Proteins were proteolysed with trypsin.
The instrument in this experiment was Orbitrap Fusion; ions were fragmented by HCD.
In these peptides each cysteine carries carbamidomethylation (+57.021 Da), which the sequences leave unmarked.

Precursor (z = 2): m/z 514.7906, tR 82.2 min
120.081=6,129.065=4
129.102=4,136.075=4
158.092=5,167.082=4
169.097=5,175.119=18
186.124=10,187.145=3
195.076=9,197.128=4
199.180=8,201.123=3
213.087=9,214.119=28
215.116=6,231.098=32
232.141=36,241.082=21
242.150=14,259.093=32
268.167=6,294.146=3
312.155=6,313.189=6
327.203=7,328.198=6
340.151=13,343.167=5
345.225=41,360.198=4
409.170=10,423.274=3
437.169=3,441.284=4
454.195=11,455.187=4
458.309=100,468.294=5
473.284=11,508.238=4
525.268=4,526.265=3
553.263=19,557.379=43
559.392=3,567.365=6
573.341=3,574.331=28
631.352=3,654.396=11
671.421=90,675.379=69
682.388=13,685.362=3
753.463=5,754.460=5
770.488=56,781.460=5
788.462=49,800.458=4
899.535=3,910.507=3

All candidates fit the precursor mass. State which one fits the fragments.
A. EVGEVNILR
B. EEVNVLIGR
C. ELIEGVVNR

The answer is B.

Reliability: 0.99
Explained peaks: 158.092 is y1-17, 175.119 is y1, 186.124 is VN-28 internal, 214.119 is VN internal, 215.116 is y2-17, 231.098 is a2, 232.141 is y2, 241.082 is b2-18, 259.093 is b2, 313.189 is VNV internal, 327.203 is NVL internal, 328.198 is y3-17, 340.151 is b3-18, 345.225 is y3, 441.284 is y4-17, 454.195 is b4-18, 458.309 is y4, 553.263 is b5-18, 557.379 is y5, 654.396 is y6-17, 671.421 is y6, 753.463 is y7-17, 770.488 is y7, 899.535 is y8